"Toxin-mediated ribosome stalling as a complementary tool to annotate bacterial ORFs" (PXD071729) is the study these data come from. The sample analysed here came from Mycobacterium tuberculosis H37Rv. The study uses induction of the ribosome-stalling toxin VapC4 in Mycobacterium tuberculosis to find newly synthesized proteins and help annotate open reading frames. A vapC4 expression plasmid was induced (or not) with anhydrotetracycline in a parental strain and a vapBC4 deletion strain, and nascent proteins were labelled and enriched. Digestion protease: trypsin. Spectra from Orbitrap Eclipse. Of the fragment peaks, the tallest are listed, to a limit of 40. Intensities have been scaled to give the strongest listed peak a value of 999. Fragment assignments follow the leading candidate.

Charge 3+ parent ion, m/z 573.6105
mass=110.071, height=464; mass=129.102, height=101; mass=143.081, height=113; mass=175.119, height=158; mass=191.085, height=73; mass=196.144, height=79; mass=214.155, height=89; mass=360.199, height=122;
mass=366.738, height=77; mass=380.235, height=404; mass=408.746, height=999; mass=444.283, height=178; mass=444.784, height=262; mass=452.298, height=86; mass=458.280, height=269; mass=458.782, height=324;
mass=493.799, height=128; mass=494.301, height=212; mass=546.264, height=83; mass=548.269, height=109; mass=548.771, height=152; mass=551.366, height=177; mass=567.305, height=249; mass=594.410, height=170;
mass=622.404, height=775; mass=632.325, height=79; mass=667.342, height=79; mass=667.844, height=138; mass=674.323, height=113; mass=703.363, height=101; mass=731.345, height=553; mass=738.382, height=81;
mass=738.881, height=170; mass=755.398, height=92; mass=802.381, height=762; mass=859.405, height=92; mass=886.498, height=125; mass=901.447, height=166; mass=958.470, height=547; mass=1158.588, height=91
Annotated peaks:
- y1 +R, 175.119
- y7, 859.405
- y8 +V, 958.470
- y10 +TV, 1158.588
- a2, 191.085
- immonium H, 110.071
What it could be:
1. SMGDAVTVVDEVHGFR (0.90)
Chemical formula: C73H115N21O25S
Error: +0.2 ppm
Matched intensity: 16%
Bond coverage: 4 of 15
Organism: Mycobacterium tuberculosis
Further peaks fit a co-eluting peptide: RVPVVAHGVAGGAGEGQR (3+), giving y3 360.199, b4 452.298, y5 546.264, b5 551.366, b6 622.404, y7 674.323, y8 731.345, y9 802.381, y10 901.447